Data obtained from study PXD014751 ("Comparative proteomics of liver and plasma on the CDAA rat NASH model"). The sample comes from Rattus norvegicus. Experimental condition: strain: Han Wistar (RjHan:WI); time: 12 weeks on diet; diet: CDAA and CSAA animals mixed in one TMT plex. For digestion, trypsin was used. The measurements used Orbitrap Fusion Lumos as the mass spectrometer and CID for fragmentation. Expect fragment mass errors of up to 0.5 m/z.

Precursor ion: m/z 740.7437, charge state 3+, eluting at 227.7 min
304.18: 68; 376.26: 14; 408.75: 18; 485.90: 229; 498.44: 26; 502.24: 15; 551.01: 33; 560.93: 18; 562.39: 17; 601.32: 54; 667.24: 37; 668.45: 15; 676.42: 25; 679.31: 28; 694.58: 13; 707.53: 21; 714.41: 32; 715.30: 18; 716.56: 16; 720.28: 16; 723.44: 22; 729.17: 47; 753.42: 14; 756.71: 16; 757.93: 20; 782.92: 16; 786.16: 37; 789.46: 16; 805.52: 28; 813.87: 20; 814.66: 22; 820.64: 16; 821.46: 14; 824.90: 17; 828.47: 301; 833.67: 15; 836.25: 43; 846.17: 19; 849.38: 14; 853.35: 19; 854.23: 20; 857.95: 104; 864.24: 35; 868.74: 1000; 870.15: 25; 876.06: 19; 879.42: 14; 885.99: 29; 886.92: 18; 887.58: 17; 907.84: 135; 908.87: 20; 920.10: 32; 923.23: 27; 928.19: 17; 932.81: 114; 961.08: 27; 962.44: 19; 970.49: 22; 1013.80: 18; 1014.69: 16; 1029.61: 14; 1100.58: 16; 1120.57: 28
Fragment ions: 676.42 y3 +NWK[TMT6plex]; 551.01 y7++; 601.32 y8++ +T; 1120.57 b8; 707.53 b11-H2O++
Putative peptide: [TMT6plex]-QC[Carbamidomethyl]LAFLGTPDVINWK[TMT6plex]
Certainty: 90%
PTMs: a TMT 6/10/11-plex tag on the N-terminus, carbamidomethylation on C2 and a TMT 6/10/11-plex tag on K15
Chemical formula: C97[13C]8H164N22[15N]2O26S
Monoisotopic mass: 2219.2178 Da
Mass error: -3.9 ppm
Explained intensity: 5%
Protein's organism: Rattus norvegicus
Observed mass: 2219.209 Da